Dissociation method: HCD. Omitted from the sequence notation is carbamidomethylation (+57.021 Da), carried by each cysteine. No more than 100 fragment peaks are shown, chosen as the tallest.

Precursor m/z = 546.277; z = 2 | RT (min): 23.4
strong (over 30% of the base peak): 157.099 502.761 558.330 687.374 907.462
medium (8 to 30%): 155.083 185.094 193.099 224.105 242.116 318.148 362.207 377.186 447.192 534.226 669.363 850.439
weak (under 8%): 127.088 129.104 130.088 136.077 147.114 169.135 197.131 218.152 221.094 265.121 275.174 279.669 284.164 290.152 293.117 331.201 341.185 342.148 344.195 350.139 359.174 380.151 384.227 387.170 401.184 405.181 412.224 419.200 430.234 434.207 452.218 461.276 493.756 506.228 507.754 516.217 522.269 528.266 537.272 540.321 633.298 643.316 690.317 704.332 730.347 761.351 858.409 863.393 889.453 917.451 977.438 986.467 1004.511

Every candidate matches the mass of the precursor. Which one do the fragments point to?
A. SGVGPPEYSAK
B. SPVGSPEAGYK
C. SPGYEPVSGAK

Final answer: C, SPGYEPVSGAK.

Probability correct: 99%
Peak annotations:
- 127.09: internal PG-28
- 129.10: y1-18
- 130.09: y1-17
- 136.08: imm. Y
- 147.11: y1
- 155.08: internal PG
- 157.10: a2
- 169.14: internal PV-28
- 185.09: b2
- 193.10: internal GY-28
- 197.13: internal PV
- 218.15: y2
- 221.09: internal GY
- 224.11: b3-18
- 242.12: b3
- 265.12: internal YE-28
- 275.17: y3
- 279.67: y6(2+)
- 284.16: internal PVS
- 293.12: internal YE
- 318.15: internal PGY
- 341.19: internal PVSG
- 344.20: y4-18
- 350.14: internal GYE
- 362.21: y4
- 377.19: a4
- 387.17: b4-18
- 405.18: b4
- 412.22: internal PVSGA
- 447.19: internal PGYE
- 461.28: y5
- 493.76: y10-18(2+)
- 502.76: y10(2+)
- 506.23: a5
- 516.22: b5-18
- 534.23: b5
- 537.27: precursor-18(2+)
- 540.32: y6-18
- 558.33: y6
- 643.32: internal PGYEPV
- 669.36: y7-18
- 687.37: y7
- 730.35: b7
- 850.44: y8
- 889.45: y9-18
- 907.46: y9
- 1004.51: y10